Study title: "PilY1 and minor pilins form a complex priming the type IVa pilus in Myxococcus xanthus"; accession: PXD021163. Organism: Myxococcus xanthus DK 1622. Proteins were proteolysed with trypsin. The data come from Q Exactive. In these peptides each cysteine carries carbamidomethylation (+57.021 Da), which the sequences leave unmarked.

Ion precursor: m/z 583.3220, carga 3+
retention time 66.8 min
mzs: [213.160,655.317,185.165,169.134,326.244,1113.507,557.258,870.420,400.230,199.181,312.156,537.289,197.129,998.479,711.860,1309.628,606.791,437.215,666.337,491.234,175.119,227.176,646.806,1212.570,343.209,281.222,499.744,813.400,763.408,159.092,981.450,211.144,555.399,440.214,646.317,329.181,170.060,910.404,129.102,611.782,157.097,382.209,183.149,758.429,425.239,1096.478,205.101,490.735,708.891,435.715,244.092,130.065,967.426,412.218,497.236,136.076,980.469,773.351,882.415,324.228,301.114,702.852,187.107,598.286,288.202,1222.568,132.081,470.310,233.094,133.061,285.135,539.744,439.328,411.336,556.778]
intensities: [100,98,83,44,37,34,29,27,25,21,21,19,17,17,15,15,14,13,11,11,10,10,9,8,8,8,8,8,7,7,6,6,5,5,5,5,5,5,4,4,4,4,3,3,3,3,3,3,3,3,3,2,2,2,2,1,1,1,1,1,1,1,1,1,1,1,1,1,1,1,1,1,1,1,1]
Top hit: LVILPVDQGFEHGPAR
Confidence in the match: secure
Mods: none
Calculated mass: 1746.9417 Da
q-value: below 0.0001
Source protein: fructose-bisphosphate aldolase (MXAN_3743, Q1D5Z8)
Residues: 57-72
Measured neutral mass: 1746.944 Da
What each peak is:
int. PV-CO: 169.13
y1: 175.12
int. LP-CO: 183.15
a2: 185.17
int. PV: 197.13
int. IL-CO: 199.18
int. LP: 211.14
b2: 213.16
int. IL: 227.18
int. DQ: 244.09
int. DQG: 301.11
int. PVD: 312.16
int. ILP: 324.23
b3: 326.24
y3: 343.21
y4: 400.23
a4: 411.34
int. LPVD: 425.24
y8^2: 435.72
b4: 439.33
int. PVDQ: 440.21
y9-H2O^2: 490.74
y9-NH3^2: 491.23
int. PVDQG: 497.24
y9^2: 499.74
y5: 537.29
y10^2: 557.26
y11^2: 606.79
y12-H2O^2: 646.32
y12-NH3^2: 646.81
y12^2: 655.32
y6: 666.34
y13-H2O^2: 702.85
y13^2: 711.86
y7: 813.40
y8: 870.42
y9-H2O: 980.47
y9-NH3: 981.45
y9: 998.48
y10-NH3: 1096.48
y10: 1113.51
y11: 1212.57
y12: 1309.63